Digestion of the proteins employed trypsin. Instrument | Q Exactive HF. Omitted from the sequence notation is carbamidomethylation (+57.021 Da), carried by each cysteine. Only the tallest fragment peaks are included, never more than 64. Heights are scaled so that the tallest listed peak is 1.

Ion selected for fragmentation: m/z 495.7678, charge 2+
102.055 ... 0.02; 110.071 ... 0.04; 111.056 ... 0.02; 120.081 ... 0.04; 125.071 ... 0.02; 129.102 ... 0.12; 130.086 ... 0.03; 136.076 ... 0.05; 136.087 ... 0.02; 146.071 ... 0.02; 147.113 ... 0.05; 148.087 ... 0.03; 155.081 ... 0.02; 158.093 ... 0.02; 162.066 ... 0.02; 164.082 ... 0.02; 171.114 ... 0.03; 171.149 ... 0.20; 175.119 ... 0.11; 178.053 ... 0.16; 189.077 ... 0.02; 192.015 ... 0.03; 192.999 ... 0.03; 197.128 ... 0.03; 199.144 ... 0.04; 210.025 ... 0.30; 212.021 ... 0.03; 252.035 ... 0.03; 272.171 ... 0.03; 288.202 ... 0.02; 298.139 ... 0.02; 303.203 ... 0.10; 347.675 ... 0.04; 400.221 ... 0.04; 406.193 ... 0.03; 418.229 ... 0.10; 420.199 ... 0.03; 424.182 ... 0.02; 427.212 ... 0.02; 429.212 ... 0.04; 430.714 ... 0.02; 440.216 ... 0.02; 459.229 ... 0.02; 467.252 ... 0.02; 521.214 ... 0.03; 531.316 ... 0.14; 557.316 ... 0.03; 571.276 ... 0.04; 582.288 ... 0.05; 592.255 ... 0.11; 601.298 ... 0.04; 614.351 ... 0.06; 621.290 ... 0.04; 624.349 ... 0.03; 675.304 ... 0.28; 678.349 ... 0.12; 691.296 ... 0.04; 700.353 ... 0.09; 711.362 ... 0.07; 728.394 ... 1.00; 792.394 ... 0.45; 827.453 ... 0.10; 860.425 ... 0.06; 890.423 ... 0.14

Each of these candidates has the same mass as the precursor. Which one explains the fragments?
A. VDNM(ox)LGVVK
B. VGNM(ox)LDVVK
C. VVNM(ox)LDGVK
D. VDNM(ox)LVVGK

Candidate C, VVNM(ox)LDGVK. Series b and y, matched ions: 1 for A, 1 for B, 7 for C and 2 for D.

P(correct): 99%
What each peak is: {"y1": 147.113, "y3": 303.203, "y4": 418.229, "y5": 531.316, "y6": 678.349, "y7": 792.394, "b2": 199.144, "y1-H2O": 129.102, "y1-NH3": 130.086, "y4-H2O": 400.221, "y6-CH4SO": 614.351, "y7-CH4SO": 728.394, "a2": 171.149}